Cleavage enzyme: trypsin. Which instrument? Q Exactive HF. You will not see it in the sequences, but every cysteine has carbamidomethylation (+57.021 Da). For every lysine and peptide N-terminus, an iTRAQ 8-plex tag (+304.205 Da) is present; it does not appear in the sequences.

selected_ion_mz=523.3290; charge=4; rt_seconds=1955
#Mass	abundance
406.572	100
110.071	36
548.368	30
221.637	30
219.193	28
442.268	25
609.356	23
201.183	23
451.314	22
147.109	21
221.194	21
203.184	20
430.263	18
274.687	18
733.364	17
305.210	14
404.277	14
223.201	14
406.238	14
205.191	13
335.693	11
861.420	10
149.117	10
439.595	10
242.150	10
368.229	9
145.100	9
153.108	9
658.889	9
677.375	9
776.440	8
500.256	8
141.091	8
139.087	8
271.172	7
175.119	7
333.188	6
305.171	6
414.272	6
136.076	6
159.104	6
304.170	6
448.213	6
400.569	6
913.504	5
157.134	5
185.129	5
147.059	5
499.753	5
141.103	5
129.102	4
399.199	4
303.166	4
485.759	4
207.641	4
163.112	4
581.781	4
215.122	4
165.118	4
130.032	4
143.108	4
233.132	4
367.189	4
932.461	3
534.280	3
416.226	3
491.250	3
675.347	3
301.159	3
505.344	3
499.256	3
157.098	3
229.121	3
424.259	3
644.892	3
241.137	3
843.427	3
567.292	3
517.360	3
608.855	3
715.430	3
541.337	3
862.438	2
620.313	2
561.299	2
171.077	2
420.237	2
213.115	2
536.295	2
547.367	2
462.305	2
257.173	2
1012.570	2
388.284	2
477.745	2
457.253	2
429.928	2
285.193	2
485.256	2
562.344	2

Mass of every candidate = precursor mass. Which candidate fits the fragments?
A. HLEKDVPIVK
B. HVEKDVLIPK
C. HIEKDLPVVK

Candidate B, HVEKDVLIPK. In terms of matched b and y ions, the counts are 3 for A, 14 for B and 3 for C.

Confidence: confident
Matched peaks: imm. H 110.07, b1^2 221.64, b2^2 271.17, y2^2 274.69, tag ion 305.21, b3^2 335.69, b4^3 368.23, b5^3 406.57, a1 414.27, b6^3 439.60, b1 442.27, y1 451.31, b2 541.34, y2 548.37, b5^2 609.36, b6^2 658.89, EKD internal 677.38, b7^2 715.43, VEKD internal 776.44